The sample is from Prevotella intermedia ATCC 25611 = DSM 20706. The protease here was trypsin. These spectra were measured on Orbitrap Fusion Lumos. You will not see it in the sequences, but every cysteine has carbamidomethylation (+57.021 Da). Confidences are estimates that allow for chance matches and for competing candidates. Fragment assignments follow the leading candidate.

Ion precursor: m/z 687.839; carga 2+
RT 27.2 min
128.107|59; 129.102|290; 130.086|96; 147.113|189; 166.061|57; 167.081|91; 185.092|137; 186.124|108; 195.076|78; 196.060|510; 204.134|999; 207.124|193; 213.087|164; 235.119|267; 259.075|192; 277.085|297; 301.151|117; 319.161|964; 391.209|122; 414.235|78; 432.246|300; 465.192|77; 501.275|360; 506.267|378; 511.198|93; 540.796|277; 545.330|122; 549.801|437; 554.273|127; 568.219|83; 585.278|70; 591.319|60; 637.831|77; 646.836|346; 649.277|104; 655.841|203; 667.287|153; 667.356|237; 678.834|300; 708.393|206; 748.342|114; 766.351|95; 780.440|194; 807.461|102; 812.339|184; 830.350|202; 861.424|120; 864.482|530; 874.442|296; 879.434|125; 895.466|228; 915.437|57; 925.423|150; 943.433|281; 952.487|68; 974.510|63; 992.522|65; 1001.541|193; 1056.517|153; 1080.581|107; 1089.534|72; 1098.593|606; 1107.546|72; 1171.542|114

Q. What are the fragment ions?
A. 147.113 is y1 | 204.134 is y2 | 319.161 is y3 | 432.246 is y4 | 545.330 is y5 | 708.393 is y6 | 807.461 is y7 | 864.482 is y8 | 1001.541 is y9 | 501.275 is y9++ | 1098.593 is y10 | 549.801 is y10++ | 277.085 is b2 | 511.198 is b4 | 568.219 is b5 | 667.287 is b6 | 830.350 is b7 | 943.433 is b8 | 1056.517 is b9 | 1171.542 is b10 | 129.102 is y1-H2O | 130.086 is y1-NH3 | 186.124 is y2-H2O | 301.151 is y3-H2O | 414.235 is y4-H2O | 213.087 is b2-CH4SO | 259.075 is b2-H2O | 649.277 is b6-H2O | 766.351 is b7-CH4SO | 812.339 is b7-H2O | 879.434 is b8-CH4SO | 925.423 is b8-H2O | 992.522 is b9-CH4SO | 1107.546 is b10-CH4SO | 915.437 is a8 | 655.841 is prec-CH4SO++ | 678.834 is prec-H2O++ | 207.124 is internal PH-CO | 235.119 is internal PH | 391.209 is internal PHGV | 554.273 is internal PHGVY | 667.356 is internal PHGVYI

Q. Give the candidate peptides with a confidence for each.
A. EM(+15.99)PHGVYIIN(+0.98)GK
Posterior probability: 99%
Also possible: nothing close

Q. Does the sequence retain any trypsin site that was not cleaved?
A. The peptide contains none.

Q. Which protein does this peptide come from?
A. Peptidase (CTM50_07805, A0A246EVP6), residues 771 to 782; it is shared, with other genes numbering 12.

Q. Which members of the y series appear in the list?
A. y1, y2, y3, y4, y5, y6, y7, y8, y9 and y10.